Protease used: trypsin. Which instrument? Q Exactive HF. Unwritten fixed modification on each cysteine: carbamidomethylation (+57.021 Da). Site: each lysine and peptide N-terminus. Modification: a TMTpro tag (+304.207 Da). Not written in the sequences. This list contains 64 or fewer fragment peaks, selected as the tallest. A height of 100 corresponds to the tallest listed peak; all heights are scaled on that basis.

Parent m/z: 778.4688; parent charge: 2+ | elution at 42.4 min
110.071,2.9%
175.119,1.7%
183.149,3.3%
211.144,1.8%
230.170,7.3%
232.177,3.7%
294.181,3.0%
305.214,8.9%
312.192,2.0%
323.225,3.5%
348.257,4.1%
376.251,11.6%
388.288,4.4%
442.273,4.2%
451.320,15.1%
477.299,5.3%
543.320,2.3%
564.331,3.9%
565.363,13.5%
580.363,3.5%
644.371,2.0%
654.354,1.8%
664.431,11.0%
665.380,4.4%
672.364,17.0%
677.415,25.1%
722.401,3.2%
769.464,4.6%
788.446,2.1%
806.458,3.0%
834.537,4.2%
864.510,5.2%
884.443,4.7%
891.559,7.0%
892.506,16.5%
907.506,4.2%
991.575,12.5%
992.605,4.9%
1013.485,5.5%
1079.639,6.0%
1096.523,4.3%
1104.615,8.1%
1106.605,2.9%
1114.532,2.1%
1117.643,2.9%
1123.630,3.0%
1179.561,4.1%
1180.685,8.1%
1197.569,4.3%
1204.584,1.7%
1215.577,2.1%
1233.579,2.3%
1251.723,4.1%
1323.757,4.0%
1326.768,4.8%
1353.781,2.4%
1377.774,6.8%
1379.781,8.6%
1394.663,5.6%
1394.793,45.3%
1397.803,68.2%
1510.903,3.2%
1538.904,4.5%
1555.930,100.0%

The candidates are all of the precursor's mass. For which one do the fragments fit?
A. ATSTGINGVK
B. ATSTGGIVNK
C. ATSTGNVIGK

Candidate B.

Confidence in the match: secure, 99%
Annotation:
mz,ion
451.320,y1 +K
565.363,y2 +N
664.431,y3 +V
834.537,y5 +GI
891.559,y6 +G
992.605,y7 +T
1079.639,y8 +S
1180.685,y9 +T
376.251,b1 +A
477.299,b2 +T
564.331,b3 +S
665.380,b4 +T
722.401,b5 +G
892.506,b7 +GI
991.575,b8 +V
348.257,a1
864.510,a7
769.464,precursor-18(2+)
1555.930,precursor
305.214,tag ion